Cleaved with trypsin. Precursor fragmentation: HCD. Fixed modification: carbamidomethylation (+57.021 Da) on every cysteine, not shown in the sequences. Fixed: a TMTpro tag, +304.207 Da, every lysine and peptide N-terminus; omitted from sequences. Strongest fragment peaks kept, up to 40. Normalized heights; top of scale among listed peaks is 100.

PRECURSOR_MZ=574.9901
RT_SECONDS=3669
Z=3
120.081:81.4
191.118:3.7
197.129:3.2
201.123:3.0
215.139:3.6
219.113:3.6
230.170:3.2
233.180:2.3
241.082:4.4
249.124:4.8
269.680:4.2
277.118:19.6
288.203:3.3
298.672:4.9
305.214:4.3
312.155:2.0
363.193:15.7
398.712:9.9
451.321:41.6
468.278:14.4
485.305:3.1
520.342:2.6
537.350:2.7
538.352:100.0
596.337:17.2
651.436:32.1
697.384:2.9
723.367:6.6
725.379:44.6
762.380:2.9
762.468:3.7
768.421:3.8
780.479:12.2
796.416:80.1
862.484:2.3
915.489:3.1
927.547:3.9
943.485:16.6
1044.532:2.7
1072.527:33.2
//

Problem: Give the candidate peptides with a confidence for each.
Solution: YQEAFEISK, very high, 99%

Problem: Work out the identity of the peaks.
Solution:
- 120.08: imm F
- 191.12: int(AF-CO)
- 201.12: int(IS)
- 219.11: int(AF)
- 249.12: int(FE-CO)
- 269.68: y2++
- 277.12: int(FE)
- 305.21: intact tag
- 451.32: y1
- 468.28: b1
- 520.34: y2-H2O
- 538.35: y2
- 596.34: b2
- 651.44: y3
- 697.38: a3
- 725.38: b3
- 762.47: y4-H2O
- 768.42: a4
- 780.48: y4
- 796.42: b4
- 915.49: a5
- 927.55: y5
- 943.49: b5
- 1044.53: a6
- 1072.53: b6